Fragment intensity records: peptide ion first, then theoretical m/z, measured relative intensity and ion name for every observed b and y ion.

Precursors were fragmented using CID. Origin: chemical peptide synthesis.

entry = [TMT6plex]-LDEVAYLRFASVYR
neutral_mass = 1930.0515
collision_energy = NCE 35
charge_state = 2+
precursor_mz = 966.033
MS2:
338.182 2 = y2+ | 343.254 4 = b1+ | 449.748 1 = y7++ | 458.281 27 = b2+ | 506.290 3 = y8++ | 524.283 2 = y4+ | 587.324 15 = b3+ | 587.822 5 = y9++ | 595.320 6 = y5+ | 623.341 2 = y10++ |
668.877 2 = b9++ | 672.875 14 = y11++ | 686.392 9 = b4+ | 704.395 5 = b10++ | 737.396 100 = y12++ | 742.388 13 = y6+ | 747.911 6 = b11++ | 757.429 10 = b5+ | 794.910 5 = y13++ | 797.446 11 = b12++ |
878.977 19 = b13++ | 898.489 5 = y7+ | 920.493 15 = b6+ | 1011.573 1 = y8+ | 1033.577 5 = b7+ | 1174.637 3 = y9+ | 1189.678 5 = b8+ | 1245.674 2 = y10+ | 1336.746 1 = b9+ | 1344.742 6 = y11+ |
1407.783 1 = b10+ | 1473.785 10 = y12+ | 1588.812 1 = y13+ | 1593.884 2 = b12+ | 1756.947 11 = b13+

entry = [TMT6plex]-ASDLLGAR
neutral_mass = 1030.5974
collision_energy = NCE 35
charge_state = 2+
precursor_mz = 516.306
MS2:
175.119 9 = y1+ | 246.156 1 = y2+ | 301.207 6 = b1+ | 303.178 2 = y3+ | 388.239 3 = b2+ | 416.262 3 = y4+ | 503.266 100 = b3+ | 529.346 91 = y5+ | 616.350 22 = b4+ | 644.373 3 = y6+ |
729.434 24 = b5+ | 731.405 12 = y7+ | 786.456 21 = b6+ | 857.493 18 = b7+

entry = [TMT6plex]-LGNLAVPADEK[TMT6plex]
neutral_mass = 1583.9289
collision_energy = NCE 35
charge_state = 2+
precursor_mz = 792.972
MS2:
343.254 6 = b1+ | 376.276 24 = y1+ | 400.276 5 = b2+ | 505.318 100 = y2+ | 514.319 18 = b3+ | 620.345 13 = y3+ | 627.403 29 = b4+ | 691.382 3 = y4+ | 698.440 95 = b5+ | 788.435 3 = y5+ |
797.508 27 = b6+ | 887.504 20 = y6+ | 958.541 22 = y7+ | 965.598 3 = b8+ | 1071.625 5 = y8+ | 1080.625 38 = b9+ | 1185.668 2 = y9+ | 1209.668 4 = b10+ | 1242.689 8 = y10+

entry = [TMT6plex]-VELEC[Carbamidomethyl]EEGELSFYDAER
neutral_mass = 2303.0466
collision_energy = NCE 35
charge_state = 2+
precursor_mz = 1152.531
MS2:
329.239 9 = b1+ | 375.199 65 = y3+ | 458.281 61 = b2+ | 490.226 11 = y4+ | 500.740 2 = y8++ | 571.365 33 = b3+ | 653.289 24 = y5+ | 658.294 1 = y11++ | 700.408 70 = b4+ | 800.357 23 = y6+ |
860.439 29 = b5+ | 887.389 54 = y7+ | 988.415 4 = y16++ | 989.481 75 = b6+ | 1000.473 68 = y8+ | 1118.524 100 = b7+ | 1129.516 26 = y9+ | 1175.545 20 = b8+ | 1186.537 70 = y10+ | 1304.588 87 = b9+ |
1315.580 37 = y11+ | 1417.672 42 = b10+ | 1444.623 33 = y12+ | 1504.704 21 = b11+ | 1604.653 47 = y13+ | 1651.772 10 = b12+ | 1733.696 28 = y14+ | 1814.836 11 = b13+ | 1846.780 22 = y15+ | 1929.863 71 = b14+ |
1975.823 33 = y16+

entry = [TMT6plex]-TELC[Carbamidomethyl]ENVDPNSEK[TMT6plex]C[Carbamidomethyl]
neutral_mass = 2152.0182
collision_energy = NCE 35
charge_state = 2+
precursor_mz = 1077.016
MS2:
331.218 1 = b1+ | 460.260 6 = b2+ | 536.306 6 = y2+ | 573.345 4 = b3+ | 665.349 1 = y3+ | 733.375 4 = b4+ | 752.381 4 = y4+ | 862.418 9 = b5+ | 866.424 1 = y5+ | 963.477 100 = y6+ |
976.461 12 = b6+ | 987.996 18 = b13++ | 1177.572 2 = y8+ | 1190.556 87 = b8+ | 1291.615 4 = y9+ | 1420.658 1 = y10+ | 1580.688 2 = y11+ | 1617.726 2 = b12+ | 1693.772 1 = y12+

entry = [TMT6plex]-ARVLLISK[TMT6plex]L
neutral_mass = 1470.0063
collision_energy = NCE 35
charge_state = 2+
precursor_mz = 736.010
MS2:
301.207 2 = b1+ | 457.308 8 = b2+ | 458.326 2 = y6++ | 489.360 6 = y2+ | 491.834 1 = b7++ | 507.860 1 = y7++ | 556.377 5 = b3+ | 576.392 17 = y3+ | 585.910 4 = y8++ | 669.461 52 = b4+ |
670.463 100 = b8++ | 689.476 10 = y4+ | 782.545 5 = b5+ | 802.560 6 = y5+ | 895.629 9 = b6+ | 915.644 9 = y6+ | 982.661 7 = b7+ | 1014.712 12 = y7+ | 1170.814 1 = y8+

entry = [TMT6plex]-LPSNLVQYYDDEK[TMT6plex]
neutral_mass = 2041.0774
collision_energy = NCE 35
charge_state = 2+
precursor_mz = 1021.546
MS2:
343.254 33 = b1+ | 376.276 16 = y1+ | 440.307 2 = b2+ | 505.318 72 = y2+ | 527.339 3 = b3+ | 620.345 55 = y3+ | 641.382 17 = b4+ | 735.372 20 = y4+ | 754.466 30 = b5+ | 850.422 25 = y12++ |
853.534 36 = b6+ | 898.436 38 = y5+ | 981.593 32 = b7+ | 1061.499 44 = y6+ | 1144.656 18 = b8+ | 1189.557 32 = y7+ | 1288.626 33 = y8+ | 1307.720 10 = b9+ | 1401.710 11 = y9+ | 1422.747 40 = b10+ |
1515.753 5 = y10+ | 1537.774 44 = b11+ | 1602.785 4 = y11+ | 1666.816 11 = b12+ | 1699.838 100 = y12+